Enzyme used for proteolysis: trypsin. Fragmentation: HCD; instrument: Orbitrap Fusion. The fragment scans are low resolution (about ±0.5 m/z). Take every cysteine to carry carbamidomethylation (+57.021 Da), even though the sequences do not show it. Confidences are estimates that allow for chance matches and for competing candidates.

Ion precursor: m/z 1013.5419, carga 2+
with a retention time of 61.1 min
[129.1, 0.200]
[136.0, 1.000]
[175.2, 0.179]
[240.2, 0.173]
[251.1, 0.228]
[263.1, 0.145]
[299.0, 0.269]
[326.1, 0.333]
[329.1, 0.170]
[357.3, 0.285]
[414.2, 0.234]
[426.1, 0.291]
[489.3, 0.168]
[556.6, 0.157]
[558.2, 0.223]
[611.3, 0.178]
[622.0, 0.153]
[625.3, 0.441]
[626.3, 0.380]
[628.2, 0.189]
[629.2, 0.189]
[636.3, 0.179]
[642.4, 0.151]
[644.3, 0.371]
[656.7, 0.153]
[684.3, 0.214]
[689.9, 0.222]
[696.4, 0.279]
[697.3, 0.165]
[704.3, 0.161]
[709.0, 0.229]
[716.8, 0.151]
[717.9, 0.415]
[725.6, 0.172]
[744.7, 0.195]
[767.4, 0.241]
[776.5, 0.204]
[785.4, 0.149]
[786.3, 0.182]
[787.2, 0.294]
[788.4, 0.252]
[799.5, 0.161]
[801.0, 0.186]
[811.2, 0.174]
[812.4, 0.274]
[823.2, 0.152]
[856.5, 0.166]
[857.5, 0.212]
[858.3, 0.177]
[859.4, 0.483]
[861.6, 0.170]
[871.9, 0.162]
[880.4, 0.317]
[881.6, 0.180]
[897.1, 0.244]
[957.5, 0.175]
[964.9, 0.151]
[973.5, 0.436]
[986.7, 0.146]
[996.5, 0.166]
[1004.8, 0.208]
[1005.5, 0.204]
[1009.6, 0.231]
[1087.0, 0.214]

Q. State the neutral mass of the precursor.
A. By the relation M = (m/z − 1.00728) × 2, M is 2025.069 Da.

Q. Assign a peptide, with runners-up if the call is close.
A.
- EKVEAAIAQLNYAPNPAAR - 99%

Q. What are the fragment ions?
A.
imm(Y): 136.0
y1: 175.2
a3: 329.1
b3: 357.3
y4: 414.2
b6-NH3: 611.3
y6: 625.3
b6: 628.2
y7: 696.4
y7 M+1: 697.3
b8: 812.4
y8: 859.4
y9: 973.5